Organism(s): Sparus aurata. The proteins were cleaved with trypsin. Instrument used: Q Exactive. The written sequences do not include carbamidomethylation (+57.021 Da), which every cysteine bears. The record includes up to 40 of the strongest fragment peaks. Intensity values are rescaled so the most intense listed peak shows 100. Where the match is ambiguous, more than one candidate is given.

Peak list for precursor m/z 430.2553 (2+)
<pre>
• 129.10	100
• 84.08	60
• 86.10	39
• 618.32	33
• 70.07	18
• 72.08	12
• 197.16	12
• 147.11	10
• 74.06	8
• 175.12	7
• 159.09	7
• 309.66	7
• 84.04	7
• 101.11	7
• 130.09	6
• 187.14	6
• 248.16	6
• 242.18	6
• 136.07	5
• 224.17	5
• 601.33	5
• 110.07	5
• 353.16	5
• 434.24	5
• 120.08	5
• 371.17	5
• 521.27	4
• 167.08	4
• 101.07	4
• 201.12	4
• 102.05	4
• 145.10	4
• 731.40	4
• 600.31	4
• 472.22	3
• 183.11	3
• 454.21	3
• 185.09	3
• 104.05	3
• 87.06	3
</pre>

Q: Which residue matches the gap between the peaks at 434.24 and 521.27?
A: The peaks are 87.03 apart, matching serine (S) with residue mass 87.03.

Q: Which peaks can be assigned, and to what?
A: y1 +K 147.11, y2 +T 248.16, y3 +W 434.24, y4 +S 521.27, y5 +P 618.32, y5++ 309.66, y6 +L 731.40, b2 +KL 242.18, y1-H2O 129.10, y1-NH3 130.09, y5-H2O 600.31, b2-H2O 224.17, a1 101.11, internal-PSW-H2O 353.16, internal-PSW 371.17, internal-PSWT 472.22, imm(P) 70.07, imm(T) 74.06, imm(K-NH3) 84.08, imm(L/I) 86.10, imm(W) 159.09

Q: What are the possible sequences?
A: KLPSWTK 99%

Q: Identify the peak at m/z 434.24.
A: It is y3 at m/z 434.24: the last 3 residues (WTK), charge 1+.

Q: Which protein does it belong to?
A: Lysozyme g (lys, B2RFG5), residues 132 to 138 (other genes whose proteins hold it: 1).